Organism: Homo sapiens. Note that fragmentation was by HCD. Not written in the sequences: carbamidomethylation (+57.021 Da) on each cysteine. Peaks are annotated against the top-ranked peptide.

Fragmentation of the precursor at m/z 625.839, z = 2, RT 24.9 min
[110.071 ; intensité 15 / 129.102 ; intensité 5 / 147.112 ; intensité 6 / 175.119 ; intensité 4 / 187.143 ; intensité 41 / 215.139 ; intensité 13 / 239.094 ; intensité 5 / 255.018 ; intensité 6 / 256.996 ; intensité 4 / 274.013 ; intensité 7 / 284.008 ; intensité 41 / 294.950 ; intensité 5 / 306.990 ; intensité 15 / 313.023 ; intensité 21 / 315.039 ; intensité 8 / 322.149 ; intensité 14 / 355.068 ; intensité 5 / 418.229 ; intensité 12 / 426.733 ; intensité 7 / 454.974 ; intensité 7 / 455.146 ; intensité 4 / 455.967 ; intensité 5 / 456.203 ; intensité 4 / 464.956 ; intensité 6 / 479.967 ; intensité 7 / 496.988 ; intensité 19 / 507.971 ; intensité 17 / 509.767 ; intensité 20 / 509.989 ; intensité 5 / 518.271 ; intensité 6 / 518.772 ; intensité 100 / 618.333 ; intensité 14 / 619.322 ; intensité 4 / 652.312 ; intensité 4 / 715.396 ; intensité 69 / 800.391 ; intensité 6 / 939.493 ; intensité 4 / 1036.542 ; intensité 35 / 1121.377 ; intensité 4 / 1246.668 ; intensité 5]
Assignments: y1 +K at 147.112; y4 +PSS at 418.229; y7 +PVT at 715.396; y8²⁺ +H at 426.733; y9 +S at 939.493; y10 +P at 1036.542; y10²⁺ at 518.772; b2 +TL at 215.139; y1-H2O at 129.102; y10-H2O²⁺ at 509.767; b5-H2O at 518.271; a2 at 187.143; internal PSH at 322.149; internal PSHPVT at 619.322; imm(H) at 110.071
First choice: TLPSHPVTPSSK (99%)
PTMs: none
Chemical formula: C55H91N15O18
Intensity explained: 60%
Bonds covered: 6 of 11
From protein: Rho guanine nucleotide exchange factor 7 (ARHGEF7, Q14155)
Protein positions: 596-607
Protein's organism: Homo sapiens
Order not shown by the fragments: T1-L2, P6-T8, P9-S11